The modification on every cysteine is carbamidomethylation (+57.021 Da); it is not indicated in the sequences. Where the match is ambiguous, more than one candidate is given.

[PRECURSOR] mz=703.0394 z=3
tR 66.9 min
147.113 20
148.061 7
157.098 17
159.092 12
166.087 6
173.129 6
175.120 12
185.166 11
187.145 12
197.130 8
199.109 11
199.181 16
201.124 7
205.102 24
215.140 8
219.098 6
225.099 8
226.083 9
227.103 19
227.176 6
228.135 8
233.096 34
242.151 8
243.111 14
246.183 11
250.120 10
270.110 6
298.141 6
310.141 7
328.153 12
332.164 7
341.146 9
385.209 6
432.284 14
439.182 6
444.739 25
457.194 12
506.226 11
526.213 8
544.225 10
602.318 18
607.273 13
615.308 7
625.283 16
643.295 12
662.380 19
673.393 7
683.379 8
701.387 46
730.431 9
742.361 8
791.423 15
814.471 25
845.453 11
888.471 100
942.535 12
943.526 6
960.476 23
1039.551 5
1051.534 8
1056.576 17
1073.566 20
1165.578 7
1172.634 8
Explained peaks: 147.113 (y1 +K), 246.183 (y2 +V), 173.129 (y3²⁺ +V), 432.284 (y4 +S), 662.380 (y6 +TE), 791.423 (y7 +E), 888.471 (y8 +P), 444.739 (y8²⁺), 1051.534 (y9 +Y), 1165.578 (y10 +N), 602.318 (b6), 701.387 (b7 +V), 814.471 (b8 +I), 942.535 (b9 +Q), 1056.576 (b10 +N), 683.379 (b7-H2O), 1039.551 (b10-NH3), 673.393 (a7), 199.109 (internal PE-CO), 201.124 (internal SI), 227.103 (internal PE), 242.151 (internal IQ), 243.111 (internal QN), 310.141 (internal PET-H2O), 328.153 (internal PET), 385.209 (internal IGDV), 457.194 (internal PETE), 544.225 (internal PETES), 643.295 (internal PETESV)
Candidates:
1. KTSIGDVIQNYPETESVVK, near certain
Mods: none
Formula: C92H151N23O33
Bond coverage: 12 of 18
Measured neutral mass: 2106.096 Da
Residues whose order the peaks leave open: K1-D6, T14-E15
Likely co-fragmented peptide: TMVIDDTINNIR, charge 2, m/z 702.86; its peaks: 175.120 (y1), 233.096 (b2), 332.164 (b3), 845.453 (y7), 960.476 (y8), 1073.566 (y9), 1172.634 (y10)

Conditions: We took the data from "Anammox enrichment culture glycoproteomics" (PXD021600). The study's record names Candidatus Kuenenia stuttgartensis and Candidatus Brocadia sapporoensis. The sample: material: enrichment culture biomass. Proteins were proteolysed with trypsin. MS2 spectra: HCD, acquired on Q Exactive.